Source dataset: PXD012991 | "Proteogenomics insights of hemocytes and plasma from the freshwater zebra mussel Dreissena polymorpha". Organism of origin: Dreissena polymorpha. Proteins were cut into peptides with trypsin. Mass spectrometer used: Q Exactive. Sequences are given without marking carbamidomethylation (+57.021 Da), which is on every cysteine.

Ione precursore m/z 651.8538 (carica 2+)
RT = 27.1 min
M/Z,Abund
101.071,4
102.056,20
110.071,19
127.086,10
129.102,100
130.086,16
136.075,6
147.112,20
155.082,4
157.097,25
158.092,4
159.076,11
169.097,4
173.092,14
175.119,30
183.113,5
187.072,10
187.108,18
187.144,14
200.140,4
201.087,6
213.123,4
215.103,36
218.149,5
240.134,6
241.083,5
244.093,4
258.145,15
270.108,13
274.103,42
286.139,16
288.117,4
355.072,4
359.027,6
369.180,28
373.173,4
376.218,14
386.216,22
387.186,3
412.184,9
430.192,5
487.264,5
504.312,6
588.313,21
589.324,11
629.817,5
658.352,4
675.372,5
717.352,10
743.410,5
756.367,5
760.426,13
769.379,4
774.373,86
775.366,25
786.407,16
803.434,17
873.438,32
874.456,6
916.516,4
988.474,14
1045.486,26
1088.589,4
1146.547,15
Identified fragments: 147.11 (y1), 218.15 (y2), 376.22 (y4), 675.37 (y6), 803.43 (y7), 916.52 (y8), 1088.59 (y10), 215.10 (b2), 286.14 (b3), 387.19 (b4), 129.10 (y1-H2O), 130.09 (y1-NH3), 200.14 (y2-H2O), 658.35 (y6-NH3), 786.41 (y7-NH3), 369.18 (b4-H2O), 187.11 (a2), 258.15 (a3), 270.11 (internal DAT-H2O), 288.12 (internal DAT), 101.07 (Imm-Q)
Candidate sequences:
1) VDATIQQK[Carbamyl]SAAK | 0.65
Observed mass: 1301.693 Da